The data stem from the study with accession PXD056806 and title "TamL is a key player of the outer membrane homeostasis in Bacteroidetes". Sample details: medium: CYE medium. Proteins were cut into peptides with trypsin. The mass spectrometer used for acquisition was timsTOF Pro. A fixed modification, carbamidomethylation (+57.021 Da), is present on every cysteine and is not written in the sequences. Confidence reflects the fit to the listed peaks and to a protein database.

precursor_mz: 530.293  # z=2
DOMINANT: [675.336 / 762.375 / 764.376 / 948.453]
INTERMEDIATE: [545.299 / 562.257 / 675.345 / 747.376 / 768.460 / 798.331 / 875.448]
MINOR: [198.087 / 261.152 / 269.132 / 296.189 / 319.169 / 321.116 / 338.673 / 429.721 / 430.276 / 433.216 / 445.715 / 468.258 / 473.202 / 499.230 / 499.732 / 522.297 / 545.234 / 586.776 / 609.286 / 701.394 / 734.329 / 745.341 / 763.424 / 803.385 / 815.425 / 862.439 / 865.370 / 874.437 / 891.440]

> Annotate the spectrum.
319.169 y3 +GSR, 433.216 y4 +N, 562.257 y5 +E, 675.345 y6 +I, 762.375 y7 +S, 875.448 y8 +I, 545.234 y5-NH3, 745.341 y7-NH3, 429.721 y8-NH3²⁺

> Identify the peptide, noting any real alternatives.
ALISIENGSR
P(correct): 99%

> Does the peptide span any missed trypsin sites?
Count: 0.

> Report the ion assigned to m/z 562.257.
m/z: 562.257 | Ion: y5 | Description: the last 5 residues (ENGSR), charge 1+

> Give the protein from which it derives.
Alpha-2-macroglobulin domain protein (SAMN05444388_101405, A0A1M5GGP9), residues 1061 to 1070 (shared; other genes: 1).